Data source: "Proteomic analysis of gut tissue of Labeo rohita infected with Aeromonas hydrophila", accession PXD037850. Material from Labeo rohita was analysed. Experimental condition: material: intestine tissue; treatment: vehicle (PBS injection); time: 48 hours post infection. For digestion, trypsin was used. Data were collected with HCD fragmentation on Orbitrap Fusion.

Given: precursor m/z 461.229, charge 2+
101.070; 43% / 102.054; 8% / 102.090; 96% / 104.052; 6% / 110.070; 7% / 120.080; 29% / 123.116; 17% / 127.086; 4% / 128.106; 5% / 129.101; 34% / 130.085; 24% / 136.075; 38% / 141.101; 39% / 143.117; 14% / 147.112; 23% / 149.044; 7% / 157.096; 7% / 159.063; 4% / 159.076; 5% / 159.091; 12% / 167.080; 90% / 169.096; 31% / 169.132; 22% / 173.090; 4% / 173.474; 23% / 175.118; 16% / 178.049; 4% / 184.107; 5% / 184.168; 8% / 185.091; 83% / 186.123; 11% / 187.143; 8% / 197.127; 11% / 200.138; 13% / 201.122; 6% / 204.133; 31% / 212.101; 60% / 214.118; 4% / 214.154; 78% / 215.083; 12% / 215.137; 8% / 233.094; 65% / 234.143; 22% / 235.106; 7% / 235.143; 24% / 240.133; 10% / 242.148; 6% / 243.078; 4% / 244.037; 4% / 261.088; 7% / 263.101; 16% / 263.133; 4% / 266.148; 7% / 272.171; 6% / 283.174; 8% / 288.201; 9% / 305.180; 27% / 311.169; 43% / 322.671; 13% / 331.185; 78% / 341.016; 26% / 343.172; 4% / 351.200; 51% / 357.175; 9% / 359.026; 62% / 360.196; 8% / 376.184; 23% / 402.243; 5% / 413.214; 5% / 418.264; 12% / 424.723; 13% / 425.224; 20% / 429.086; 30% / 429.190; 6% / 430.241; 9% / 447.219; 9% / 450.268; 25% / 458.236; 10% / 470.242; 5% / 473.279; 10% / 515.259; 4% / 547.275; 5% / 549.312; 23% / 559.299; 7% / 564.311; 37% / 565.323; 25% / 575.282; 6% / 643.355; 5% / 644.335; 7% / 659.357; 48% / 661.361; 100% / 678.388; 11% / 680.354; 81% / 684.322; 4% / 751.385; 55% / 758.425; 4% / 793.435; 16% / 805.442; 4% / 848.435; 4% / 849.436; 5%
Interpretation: EMPNVFGK
Confidence: 99%
Mods: none; Bonds covered: 6 of 7
Assignments: y1 147.112; y2 204.133; y3 351.200; y4 450.268; y5 564.311; y6 661.361; y6(2+) 331.185; b2 261.088; y1-H2O 129.101; y1-NH3 130.085; y2-H2O 186.123; y6-NH3 644.335; y6-NH3(2+) 322.671; b2-H2O 243.078; a1 102.054; a2 233.094; internal PNV 311.169; internal PNVF 458.236; internal PNVFG 515.259; Imm-M 104.052; Imm-F 120.080
Another precursor seems to contribute: APAMFNIR (2+, m/z 460.25): b2 169.096; y1 175.118; b3 240.133; y2 288.201; y3 402.243; y4 549.312; y5 680.354; y6 751.385; y7 848.435